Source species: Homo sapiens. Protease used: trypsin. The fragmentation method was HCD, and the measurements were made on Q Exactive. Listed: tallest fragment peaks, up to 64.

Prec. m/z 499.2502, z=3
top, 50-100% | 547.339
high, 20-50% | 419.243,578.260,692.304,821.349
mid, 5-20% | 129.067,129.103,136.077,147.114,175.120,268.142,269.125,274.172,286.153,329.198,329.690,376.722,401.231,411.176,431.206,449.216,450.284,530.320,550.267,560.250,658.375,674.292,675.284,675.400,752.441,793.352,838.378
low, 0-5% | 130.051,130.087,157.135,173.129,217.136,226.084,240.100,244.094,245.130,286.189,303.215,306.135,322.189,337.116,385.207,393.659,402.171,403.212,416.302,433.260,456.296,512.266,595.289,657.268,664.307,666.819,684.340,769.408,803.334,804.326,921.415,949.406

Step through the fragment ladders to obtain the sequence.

The precursor sits at m/z 499.2502 with charge 3+, so the neutral mass is 1494.729 Da.

y fragments, read from the C-terminus, starting with one water and one proton (19.018):
y1 147.114: +128.096 = K
y2 303.215: +156.101 = R
y3 450.284: +147.069 = F
y4 547.339: +97.055 = P
y5 675.400: +128.061 = Q
Mass difference, last y ion to MH+: 820.34 = residues not identified by this step

b series, read from the N-terminus, beginning at a proton (1.007):
b2 286.153: +285.146 = a gap consistent with E + R, or V + W
b3 449.216: +163.063 = Y
b4 578.260: +129.044 = E
b5 692.304: +114.044 = N
b6 821.349: +129.045 = E
b7 949.406: +128.057 = Q

So far the sequence reads [gap 285.146]YENEQPFRK, with masses in place of the unread parts.

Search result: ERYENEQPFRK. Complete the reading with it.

285.146: ER, 285.144 by calculation
Peptide mass: 1494.722 Da (calculated).

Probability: 0.99
Ion assignments:
129.103	y(1)-H2O
130.087	y(1)-NH3
136.077	imm. Y
147.114	y(1)
217.136	y(3)-NH3++
226.084	int. EN-H2O
244.094	int. EN
245.130	int. PF
268.142	b(2)-H2O
269.125	b(2)-NH3
274.172	y(4)++
286.153	b(2)
286.189	y(2)-NH3
303.215	y(2)
329.690	y(5)-NH3++
401.231	int. PFR
402.171	b(6)-H2O++
411.176	b(6)++
431.206	b(3)-H2O
433.260	y(3)-NH3
449.216	b(3)
450.284	y(3)
547.339	y(4)
550.267	a(4)
560.250	b(4)-H2O
578.260	b(4)
658.375	y(5)-NH3
664.307	a(5)
674.292	b(5)-H2O
675.284	b(5)-NH3
675.400	y(5)
692.304	b(5)
793.352	a(6)
803.334	b(6)-H2O
804.326	b(6)-NH3
821.349	b(6)
921.415	a(7)
949.406	b(7)